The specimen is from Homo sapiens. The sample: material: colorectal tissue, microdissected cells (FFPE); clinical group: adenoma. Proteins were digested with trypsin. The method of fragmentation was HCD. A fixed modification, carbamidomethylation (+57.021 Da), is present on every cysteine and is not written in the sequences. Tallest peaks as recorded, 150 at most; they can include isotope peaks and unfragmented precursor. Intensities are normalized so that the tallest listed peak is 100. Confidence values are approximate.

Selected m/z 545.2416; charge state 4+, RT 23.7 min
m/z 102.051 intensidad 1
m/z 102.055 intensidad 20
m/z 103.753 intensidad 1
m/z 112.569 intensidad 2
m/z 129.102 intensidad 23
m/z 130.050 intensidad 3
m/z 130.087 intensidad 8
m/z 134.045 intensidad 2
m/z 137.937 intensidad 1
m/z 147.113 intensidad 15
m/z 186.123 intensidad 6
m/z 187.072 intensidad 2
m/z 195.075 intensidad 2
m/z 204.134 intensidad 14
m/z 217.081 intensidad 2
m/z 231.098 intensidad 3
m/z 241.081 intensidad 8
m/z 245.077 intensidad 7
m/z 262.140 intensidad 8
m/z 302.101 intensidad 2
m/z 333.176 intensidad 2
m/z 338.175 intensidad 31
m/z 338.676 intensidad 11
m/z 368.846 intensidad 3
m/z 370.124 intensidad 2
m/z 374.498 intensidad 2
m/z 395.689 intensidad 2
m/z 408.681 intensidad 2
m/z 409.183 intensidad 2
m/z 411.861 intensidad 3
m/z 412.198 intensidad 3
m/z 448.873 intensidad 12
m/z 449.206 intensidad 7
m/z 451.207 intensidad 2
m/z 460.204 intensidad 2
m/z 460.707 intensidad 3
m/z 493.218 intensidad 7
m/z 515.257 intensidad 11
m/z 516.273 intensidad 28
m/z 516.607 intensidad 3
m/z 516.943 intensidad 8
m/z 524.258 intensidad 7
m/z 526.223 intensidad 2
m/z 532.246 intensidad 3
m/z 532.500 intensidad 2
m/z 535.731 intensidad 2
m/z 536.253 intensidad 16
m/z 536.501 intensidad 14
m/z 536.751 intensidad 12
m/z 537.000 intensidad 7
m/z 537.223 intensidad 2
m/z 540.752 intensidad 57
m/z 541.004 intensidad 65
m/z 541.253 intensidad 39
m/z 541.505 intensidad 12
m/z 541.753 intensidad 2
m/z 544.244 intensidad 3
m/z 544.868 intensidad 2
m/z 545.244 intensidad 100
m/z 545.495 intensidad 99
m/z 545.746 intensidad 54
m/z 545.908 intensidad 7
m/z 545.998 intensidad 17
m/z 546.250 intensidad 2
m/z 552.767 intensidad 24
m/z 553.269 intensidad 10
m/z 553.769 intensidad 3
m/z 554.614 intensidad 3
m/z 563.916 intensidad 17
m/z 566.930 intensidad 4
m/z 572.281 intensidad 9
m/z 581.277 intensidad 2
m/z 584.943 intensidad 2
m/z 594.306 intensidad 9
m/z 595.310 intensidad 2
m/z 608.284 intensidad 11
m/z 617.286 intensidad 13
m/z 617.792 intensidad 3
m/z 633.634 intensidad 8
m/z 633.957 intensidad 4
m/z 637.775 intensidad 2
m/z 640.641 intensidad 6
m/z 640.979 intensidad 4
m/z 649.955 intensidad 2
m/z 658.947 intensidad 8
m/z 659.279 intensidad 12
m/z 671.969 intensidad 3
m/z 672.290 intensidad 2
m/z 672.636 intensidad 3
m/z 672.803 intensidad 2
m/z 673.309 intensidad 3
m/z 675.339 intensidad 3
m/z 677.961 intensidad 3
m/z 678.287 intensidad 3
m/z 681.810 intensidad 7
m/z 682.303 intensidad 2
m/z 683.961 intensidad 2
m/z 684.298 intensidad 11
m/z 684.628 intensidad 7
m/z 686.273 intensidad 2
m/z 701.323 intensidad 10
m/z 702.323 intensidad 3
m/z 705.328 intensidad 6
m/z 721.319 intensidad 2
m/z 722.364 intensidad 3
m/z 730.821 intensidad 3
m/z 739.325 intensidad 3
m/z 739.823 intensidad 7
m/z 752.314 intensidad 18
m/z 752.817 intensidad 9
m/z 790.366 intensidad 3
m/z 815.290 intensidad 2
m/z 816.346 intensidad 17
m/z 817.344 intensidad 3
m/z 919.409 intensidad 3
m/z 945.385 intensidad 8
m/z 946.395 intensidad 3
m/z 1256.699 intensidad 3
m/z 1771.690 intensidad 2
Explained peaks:
| m/z | ion |
|---|---|
| 147.113 | y1 |
| 204.134 | y2 |
| 333.176 | y3 |
| 675.339 | y6 |
| 338.175 | y6++ |
| 790.366 | y7 |
| 395.689 | y7++ |
| 919.409 | y8 |
| 460.204 | y8++ |
| 524.258 | y9++ |
| 552.767 | y10++ |
| 368.846 | y10+++ |
| 617.286 | y11++ |
| 411.861 | y11+++ |
| 681.810 | y12++ |
| 739.325 | y13++ |
| 493.218 | y13+++ |
| 515.257 | b5 |
| 572.281 | b6 |
| 701.323 | b7 |
| 816.346 | b8 |
| 408.681 | b8++ |
| 945.385 | b9 |
| 752.314 | b14++ |
| 658.947 | b18+++ |
| 677.961 | b19+++ |
| 129.102 | y1-H2O |
| 130.087 | y1-NH3 |
| 186.123 | y2-H2O |
| 451.207 | y8-H2O++ |
| 608.284 | y11-H2O++ |
| 672.803 | y12-H2O++ |
| 730.821 | y13-NH3++ |
| 684.298 | b7-NH3 |
| 545.244 | precursor++++ |
| 187.072 | int GE |
| 217.081 | int ED-CO |
| 245.077 | int ED |
| 302.101 | int DGE |
| 102.055 | immonium E |
| 338.676 | y6++ isotope |
| 409.183 | b8++ isotope |
| 412.198 | y11+++ isotope |
| 545.495 | precursor++++ isotope |
| 545.746 | precursor++++ 2nd isotope |
| 545.998 | precursor++++ 3rd isotope |
| 553.269 | y10++ isotope |
| 553.769 | y10++ 2nd isotope |
| 617.792 | y11++ isotope |
| 659.279 | b18+++ isotope |
| 673.309 | y12-H2O++ isotope |
| 702.323 | b7 isotope |
| 752.817 | b14++ isotope |
| 817.344 | b8 isotope |
| 946.395 | b9 isotope |
Match: GSRVDGEDEEGKEDGREEGK
Conf.: 90%
Theoretical neutral mass: 2176.9469 Da
Precursor error: -4.4 ppm
Intensity explained: 59%
From protein: A-kinase anchor protein 8-like (AKAP8L, Q9ULX6)
Location: 325-344